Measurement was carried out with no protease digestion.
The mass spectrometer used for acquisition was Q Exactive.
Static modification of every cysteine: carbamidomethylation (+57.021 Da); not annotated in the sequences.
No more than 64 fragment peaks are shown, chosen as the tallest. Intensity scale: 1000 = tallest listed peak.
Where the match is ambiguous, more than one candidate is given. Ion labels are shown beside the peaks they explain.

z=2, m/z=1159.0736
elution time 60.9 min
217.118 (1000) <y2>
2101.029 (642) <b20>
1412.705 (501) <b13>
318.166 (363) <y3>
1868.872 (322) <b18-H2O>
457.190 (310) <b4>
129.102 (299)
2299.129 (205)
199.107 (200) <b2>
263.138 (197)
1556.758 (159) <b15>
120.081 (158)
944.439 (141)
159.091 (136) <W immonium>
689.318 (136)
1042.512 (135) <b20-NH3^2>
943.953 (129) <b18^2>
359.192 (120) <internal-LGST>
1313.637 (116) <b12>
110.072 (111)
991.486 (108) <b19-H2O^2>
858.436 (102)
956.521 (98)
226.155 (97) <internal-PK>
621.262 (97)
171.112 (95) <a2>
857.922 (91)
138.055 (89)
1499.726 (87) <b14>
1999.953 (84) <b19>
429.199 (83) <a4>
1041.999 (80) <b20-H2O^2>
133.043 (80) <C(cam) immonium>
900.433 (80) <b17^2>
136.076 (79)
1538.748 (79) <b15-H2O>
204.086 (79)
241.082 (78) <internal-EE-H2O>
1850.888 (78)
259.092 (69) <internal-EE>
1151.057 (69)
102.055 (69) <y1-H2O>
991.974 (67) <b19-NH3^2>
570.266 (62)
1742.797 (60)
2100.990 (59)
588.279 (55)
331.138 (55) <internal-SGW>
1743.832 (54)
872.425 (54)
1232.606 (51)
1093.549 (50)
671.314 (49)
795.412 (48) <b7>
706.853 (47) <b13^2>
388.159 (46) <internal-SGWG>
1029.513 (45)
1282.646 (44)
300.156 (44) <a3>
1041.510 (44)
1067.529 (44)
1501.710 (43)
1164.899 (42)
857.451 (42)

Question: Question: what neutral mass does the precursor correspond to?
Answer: Applying (m/z − 1.00728) × 2 yields 2316.133 Da.

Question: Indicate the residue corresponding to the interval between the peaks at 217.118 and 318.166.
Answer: Subtraction gives 101.048, which matches the residue mass of threonine (T) (101.048).

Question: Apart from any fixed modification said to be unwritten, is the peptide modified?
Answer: No reportable modification.

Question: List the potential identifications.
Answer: PTEEPKLGSTCLVSGWGSITPT (99%)

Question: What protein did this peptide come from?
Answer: Kallikrein 1-related peptidase b11 (Klk1b11, P15946), residues 142 to 163.

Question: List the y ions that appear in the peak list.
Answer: y2 and y3.

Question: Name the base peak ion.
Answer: The signal at m/z 217.118 corresponds to y2, namely the last 2 residues (PT), charge 1+.